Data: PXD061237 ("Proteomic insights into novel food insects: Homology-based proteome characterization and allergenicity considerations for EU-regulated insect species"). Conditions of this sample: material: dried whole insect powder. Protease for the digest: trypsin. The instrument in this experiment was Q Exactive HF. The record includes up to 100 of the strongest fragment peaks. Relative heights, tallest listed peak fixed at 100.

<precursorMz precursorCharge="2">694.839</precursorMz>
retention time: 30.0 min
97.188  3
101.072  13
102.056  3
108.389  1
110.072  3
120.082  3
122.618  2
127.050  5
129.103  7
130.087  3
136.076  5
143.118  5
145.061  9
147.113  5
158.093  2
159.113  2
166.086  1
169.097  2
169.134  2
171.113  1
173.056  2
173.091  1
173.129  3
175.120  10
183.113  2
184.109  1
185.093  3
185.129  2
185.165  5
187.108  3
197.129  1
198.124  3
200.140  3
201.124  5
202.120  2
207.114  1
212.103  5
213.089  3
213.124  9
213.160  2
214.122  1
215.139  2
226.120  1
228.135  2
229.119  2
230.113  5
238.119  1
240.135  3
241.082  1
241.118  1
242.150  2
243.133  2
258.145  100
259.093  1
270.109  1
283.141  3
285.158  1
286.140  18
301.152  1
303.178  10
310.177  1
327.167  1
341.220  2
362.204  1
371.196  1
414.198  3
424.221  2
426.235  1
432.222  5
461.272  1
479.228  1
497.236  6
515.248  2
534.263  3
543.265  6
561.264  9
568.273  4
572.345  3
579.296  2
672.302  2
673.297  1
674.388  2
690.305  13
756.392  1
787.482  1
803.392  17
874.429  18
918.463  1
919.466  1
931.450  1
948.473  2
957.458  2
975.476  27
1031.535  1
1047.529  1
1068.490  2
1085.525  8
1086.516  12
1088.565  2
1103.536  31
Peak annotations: y1 175.120, y2 303.178, y3 432.222, y4 561.264, y5 690.305, y6 803.392, y7 874.429, y8 975.476, y9 1103.536, b1 173.056, b2 286.140, b3 414.198, b4 515.248, b8 957.458, y1-NH3 158.093, y5-H2O 672.302, y9-H2O 1085.525, y9-H2O++ 543.265, b4-H2O 497.236, b5-H2O 568.273, b9-H2O 1068.490, a1 145.061, a2 258.145, int(TA) 173.091, int(AL) 185.129, int(QT-CO) 202.120, int(QT-H2O) 212.103, int(LE-CO) 215.139, int(QT) 230.113, int(EE-H2O) 241.082, int(IQ) 242.150, int(LE) 243.133, int(EE) 259.093, int(QTA-H2O) 283.141, int(QTA) 301.152, imm Q 101.072, imm E 102.056
Peptide matches:
* [+57.0215]-DIQTALEEEQR, probability 0.80
* D[+57.0215]IQTALEEEQR, probability 0.05
Too few site-determining ions to place the modification firmly.
Precursor neutral mass: 1387.663 Da